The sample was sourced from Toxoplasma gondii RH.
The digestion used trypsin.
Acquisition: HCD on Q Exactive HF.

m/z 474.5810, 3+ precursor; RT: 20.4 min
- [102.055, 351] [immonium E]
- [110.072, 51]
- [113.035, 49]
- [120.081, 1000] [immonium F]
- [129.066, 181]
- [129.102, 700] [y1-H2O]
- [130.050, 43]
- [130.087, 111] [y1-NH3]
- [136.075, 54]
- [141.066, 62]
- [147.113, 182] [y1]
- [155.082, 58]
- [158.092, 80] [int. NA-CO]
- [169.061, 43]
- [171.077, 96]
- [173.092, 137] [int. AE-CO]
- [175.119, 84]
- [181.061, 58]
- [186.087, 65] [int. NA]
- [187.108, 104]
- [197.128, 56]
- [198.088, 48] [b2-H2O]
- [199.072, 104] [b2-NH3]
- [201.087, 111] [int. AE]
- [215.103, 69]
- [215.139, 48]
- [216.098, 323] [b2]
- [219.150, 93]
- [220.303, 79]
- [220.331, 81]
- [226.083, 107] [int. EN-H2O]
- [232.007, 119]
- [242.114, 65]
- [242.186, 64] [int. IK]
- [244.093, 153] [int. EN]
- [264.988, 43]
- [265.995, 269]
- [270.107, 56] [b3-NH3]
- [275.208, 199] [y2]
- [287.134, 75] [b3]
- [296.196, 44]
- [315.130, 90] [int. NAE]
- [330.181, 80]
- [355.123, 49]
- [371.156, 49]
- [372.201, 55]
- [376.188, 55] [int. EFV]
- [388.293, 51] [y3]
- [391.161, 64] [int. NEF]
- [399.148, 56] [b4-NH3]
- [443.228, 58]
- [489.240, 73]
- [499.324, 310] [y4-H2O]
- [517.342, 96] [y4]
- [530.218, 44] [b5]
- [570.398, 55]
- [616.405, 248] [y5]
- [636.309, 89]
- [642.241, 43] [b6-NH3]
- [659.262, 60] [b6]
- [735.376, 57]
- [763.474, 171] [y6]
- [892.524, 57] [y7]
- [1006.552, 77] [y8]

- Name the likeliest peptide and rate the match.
  - TNAENEFVT[Formyl]IKK (90%)

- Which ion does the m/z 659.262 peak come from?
  The signal at m/z 659.262 corresponds to b6, namely the first 6 residues (TNAENE), charge 1+.

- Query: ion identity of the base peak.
  m/z 120.081 is due to immonium F, that is, the immonium ion of phenylalanine.

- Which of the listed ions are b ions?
  b2, b3, b5 and b6.

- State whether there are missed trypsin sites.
  The sequence shows 1: after K11.